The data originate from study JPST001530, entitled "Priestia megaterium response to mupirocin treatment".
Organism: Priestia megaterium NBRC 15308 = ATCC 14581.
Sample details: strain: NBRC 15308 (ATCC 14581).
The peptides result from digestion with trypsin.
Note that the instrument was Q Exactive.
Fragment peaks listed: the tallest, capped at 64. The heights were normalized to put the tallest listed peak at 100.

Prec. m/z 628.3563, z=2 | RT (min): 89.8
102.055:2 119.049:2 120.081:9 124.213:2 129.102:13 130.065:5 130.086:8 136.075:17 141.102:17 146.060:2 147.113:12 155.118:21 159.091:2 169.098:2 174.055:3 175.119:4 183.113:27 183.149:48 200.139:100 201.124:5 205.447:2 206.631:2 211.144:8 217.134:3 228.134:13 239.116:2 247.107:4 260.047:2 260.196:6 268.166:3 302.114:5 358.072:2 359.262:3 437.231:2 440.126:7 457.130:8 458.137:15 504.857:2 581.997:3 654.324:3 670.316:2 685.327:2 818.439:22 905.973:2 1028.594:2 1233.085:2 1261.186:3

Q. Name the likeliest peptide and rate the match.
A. NIPIGTWDVLK
Certainty: 99%

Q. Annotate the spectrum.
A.
147.113	y1
260.196	y2
359.262	y3
818.439	y7
1028.594	y9
228.134	b2
129.102	y1-18
130.086	y1-17
200.139	a2
268.166	PIG internal
670.316	PIGTWD internal
159.091	imm W

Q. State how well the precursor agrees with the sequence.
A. Error in ppm: +0.7 (calculated m/z 628.3559).